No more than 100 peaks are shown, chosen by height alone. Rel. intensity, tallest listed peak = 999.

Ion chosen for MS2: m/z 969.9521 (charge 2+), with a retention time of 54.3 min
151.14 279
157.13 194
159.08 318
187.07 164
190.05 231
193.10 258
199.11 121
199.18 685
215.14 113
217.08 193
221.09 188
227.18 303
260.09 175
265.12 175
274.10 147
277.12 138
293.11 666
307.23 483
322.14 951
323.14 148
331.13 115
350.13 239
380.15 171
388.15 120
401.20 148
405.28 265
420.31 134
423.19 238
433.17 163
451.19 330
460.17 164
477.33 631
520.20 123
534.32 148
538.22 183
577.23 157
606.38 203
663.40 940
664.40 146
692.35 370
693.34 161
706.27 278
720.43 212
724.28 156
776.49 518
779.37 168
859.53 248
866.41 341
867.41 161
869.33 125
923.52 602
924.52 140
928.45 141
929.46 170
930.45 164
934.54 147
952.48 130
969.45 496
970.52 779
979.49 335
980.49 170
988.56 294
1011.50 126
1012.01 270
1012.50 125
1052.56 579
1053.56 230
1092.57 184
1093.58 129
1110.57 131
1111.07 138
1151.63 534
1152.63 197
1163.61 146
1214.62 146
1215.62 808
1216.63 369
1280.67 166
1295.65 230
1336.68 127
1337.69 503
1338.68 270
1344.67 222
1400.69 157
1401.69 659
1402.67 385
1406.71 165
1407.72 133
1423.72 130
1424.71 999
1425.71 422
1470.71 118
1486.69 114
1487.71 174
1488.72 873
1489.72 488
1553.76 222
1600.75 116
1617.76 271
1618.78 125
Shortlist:
1. TGYESGEYEM[Oxidation]LGEGLGVK[Label:2H(4)] (prob. 0.99)
Modified residues: oxidation on M10 and a SILAC label on K18
Elemental formula: C83H123[2H]4N19O32S
Calculated monoisotopic mass: 1937.8866 Da
Bond coverage: 15 of 17
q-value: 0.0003
From protein: Dynactin subunit 2 (DCTN2, Q13561)
Protein's organism: Homo sapiens
Precursor neutral mass: 1937.890 Da
Residues the ladder does not order: T1-G2, G16-V17
Marked peaks:
151.14  y1
307.23  y3
420.31  y4
477.33  y5
606.38  y6
663.40  y7
776.49  y8
923.52  y9
1052.56  y10
1215.62  y11
1344.67  y12
1401.69  y13
1488.72  y14
1617.76  y15
159.08  b2
322.14  b3
451.19  b4
538.22  b5
724.28  b7
988.56  y10-CH4SO
1151.63  y11-CH4SO
1280.67  y12-CH4SO
1337.69  y13-CH4SO
692.35  y13-H2O++
1470.71  y14-H2O
1553.76  y15-CH4SO
433.17  b4-H2O
520.20  b5-H2O
577.23  b6-H2O
706.27  b7-H2O
869.33  b8-H2O
423.19  a4
187.07  internal-GE
193.10  internal-GY-CO
217.08  internal-ES
221.09  internal-GY
265.12  internal-YE-CO
274.10  internal-ESG
293.11  internal-YE
350.13  internal-GYE
380.15  internal-YES
323.14  b3 isotope
664.40  y7 isotope
924.52  y9 isotope
1053.56  y10 isotope
1152.63  y11-CH4SO isotope
1216.63  y11 isotope
1338.68  y13-CH4SO isotope
1489.72  y14 isotope
1618.78  y15 isotope

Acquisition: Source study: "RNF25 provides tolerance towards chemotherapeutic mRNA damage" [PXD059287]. Taxon: Homo sapiens. Sample details: strain: HAP1; material: cells; dose: 5 µM; time: 4 hours; extract: diGly (ubiquitin remnant) peptide enrichment. Proteins were subjected to digestion with trypsin. The instrument was Q Exactive Plus, and the fragmentation method was HCD.